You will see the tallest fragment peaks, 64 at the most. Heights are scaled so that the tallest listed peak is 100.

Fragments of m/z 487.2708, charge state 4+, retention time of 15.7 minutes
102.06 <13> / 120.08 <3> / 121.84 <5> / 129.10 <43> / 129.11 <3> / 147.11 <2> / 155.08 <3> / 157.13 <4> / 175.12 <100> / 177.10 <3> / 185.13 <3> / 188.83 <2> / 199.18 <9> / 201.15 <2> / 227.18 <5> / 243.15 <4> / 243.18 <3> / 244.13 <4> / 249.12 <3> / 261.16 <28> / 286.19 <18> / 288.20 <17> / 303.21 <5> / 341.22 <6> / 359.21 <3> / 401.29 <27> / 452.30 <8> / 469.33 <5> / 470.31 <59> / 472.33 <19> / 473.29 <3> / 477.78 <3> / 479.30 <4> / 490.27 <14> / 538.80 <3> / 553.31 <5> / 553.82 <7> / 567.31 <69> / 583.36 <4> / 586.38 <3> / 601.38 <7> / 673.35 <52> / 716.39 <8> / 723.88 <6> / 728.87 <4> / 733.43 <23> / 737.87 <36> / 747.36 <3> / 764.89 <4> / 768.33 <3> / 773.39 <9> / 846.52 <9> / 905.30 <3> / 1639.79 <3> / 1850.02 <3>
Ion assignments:
175.12,y1
288.20,y2
401.29,y3
201.15,y3(2+)
472.33,y4
601.38,y5
716.39,y6
723.88,y13(2+)
490.27,b8(2+)
538.80,b9(2+)
567.31,b10(2+)
673.35,b12(2+)
737.87,b13(2+)
773.39,b14(2+)
583.36,y5-H2O
728.87,b13-H2O(2+)
155.08,int(PG)
157.13,int(AL-CO)
185.13,int(AL)
199.18,int(LI-CO)
227.18,int(LI)
102.06,immonium E
129.11,immonium R
Call: LTERPRPEPGPDEALIR, probability 0.99
Precursor error: +8.2 ppm
Matched intensity: 60%
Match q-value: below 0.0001

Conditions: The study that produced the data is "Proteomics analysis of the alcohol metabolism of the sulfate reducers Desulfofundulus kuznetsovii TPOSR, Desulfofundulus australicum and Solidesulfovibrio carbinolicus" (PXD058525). Experimental condition: material: cells; genotype: wild type; treatment: electron donor: ethanol; dose: 20 mM; medium: sulfate basal medium with cobalt and vitamin B12; time: mid-exponential phase. Protein cleavage by trypsin. Instrument and fragmentation method: Orbitrap Exploris 480, HCD.